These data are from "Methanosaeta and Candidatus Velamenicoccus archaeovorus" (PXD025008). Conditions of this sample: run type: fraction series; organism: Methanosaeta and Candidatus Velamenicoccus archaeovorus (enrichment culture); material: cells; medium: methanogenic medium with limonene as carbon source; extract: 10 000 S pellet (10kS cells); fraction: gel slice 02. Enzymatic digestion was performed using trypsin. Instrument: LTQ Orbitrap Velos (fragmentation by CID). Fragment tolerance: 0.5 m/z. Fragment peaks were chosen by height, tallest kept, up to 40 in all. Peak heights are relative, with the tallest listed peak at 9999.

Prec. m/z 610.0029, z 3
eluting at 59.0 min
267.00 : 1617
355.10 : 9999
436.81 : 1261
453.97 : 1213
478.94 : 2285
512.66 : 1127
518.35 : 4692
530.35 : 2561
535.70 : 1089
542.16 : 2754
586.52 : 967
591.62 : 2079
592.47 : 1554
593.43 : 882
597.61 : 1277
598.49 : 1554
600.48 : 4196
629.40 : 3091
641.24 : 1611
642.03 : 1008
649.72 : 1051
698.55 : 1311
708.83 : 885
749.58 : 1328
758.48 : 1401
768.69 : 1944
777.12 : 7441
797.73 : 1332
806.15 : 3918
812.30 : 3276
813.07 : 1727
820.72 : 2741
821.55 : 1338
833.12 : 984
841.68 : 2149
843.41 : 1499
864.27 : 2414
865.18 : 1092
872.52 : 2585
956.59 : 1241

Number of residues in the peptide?
Peptide length = 17 residues.

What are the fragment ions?
436.81 is y8^2; 478.94 is b9^2; 518.35 is y14^3; 530.35 is y5; 600.48 is y11^2 or b11^2; 629.40 is y6 or b6; 649.72 is b12^2; 749.58 is b14^2; 758.48 is y7; 777.12 is y14^2; 806.15 is b15^2; 812.30 is y15^2; 841.68 is b16^2; 843.41 is b8; 872.52 is y8; 956.59 is b9

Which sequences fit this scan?
GFAPQKDVLNEVQALAK (99%)

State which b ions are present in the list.
b8, b9, b12, b14, b15 and b16.

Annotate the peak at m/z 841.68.
That's b16^2 at m/z 841.68, in other words the first 16 residues (GFAPQKDVLNEVQALA), charge 2+.

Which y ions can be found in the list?
y5, y7, y8, y14 and y15.

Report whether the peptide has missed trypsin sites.
Missed sites: 1, after K6.